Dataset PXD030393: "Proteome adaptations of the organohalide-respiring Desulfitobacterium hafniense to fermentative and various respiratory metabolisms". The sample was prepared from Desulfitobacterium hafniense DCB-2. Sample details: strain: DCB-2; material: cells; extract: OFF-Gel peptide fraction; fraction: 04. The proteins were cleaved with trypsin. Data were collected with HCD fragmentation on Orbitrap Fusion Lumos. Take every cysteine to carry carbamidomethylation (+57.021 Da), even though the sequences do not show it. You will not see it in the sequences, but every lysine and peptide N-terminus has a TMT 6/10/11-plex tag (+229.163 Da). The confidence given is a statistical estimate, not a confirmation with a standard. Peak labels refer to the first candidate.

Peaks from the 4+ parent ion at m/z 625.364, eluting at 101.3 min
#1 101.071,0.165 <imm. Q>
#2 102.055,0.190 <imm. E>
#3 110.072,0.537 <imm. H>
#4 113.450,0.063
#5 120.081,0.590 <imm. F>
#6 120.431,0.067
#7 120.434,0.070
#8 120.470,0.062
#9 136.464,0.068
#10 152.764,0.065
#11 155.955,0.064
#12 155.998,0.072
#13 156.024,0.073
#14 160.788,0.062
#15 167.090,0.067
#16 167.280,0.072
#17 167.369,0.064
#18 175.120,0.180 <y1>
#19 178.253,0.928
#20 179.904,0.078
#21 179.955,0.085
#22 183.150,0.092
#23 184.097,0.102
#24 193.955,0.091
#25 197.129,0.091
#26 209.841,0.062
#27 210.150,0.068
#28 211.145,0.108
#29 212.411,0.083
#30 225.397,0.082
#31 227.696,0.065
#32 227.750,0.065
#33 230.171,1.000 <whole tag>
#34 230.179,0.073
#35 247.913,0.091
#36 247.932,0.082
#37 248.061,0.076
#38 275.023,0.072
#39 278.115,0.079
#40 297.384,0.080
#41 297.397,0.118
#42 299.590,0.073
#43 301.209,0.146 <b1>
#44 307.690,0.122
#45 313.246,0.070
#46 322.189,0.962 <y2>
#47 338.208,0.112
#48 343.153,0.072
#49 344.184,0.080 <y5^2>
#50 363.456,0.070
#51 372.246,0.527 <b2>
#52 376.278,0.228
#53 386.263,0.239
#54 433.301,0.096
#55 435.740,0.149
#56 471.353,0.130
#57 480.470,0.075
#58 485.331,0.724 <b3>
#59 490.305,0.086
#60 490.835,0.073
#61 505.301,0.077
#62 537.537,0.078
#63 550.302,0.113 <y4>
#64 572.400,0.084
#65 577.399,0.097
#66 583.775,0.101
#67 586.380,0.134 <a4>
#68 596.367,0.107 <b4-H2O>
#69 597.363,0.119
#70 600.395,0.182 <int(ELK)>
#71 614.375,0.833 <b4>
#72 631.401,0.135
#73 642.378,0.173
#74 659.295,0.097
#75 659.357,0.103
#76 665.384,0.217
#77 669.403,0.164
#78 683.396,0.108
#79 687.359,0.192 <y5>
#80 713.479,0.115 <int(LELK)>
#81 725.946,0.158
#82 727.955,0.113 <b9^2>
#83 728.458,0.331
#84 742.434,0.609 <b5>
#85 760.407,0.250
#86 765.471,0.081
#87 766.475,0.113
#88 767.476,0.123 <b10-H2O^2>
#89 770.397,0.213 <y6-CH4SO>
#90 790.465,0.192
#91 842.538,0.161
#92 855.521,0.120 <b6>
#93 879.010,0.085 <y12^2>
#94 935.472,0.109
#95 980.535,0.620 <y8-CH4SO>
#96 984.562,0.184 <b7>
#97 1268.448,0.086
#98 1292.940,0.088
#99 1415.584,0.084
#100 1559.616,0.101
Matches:
- AALEQLELKPIM(+15.99)HLDFR (confidence 99%)
Modifications: oxidation on M12
Chemical formula: C108[13C]8H190N26[15N]2O30S
Matched intensity: 51%
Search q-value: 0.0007
Source protein: Nicotinate-nucleotide--dimethylbenzimidazole phosphoribosyltransferase (cobT, B8G2F3)
Residues: 316-332
Protein's organism: Desulfitobacterium hafniense
Neutral mass: 2497.427 Da
Residues the ladder does not order: L8-K9, P10-M12, L14-D15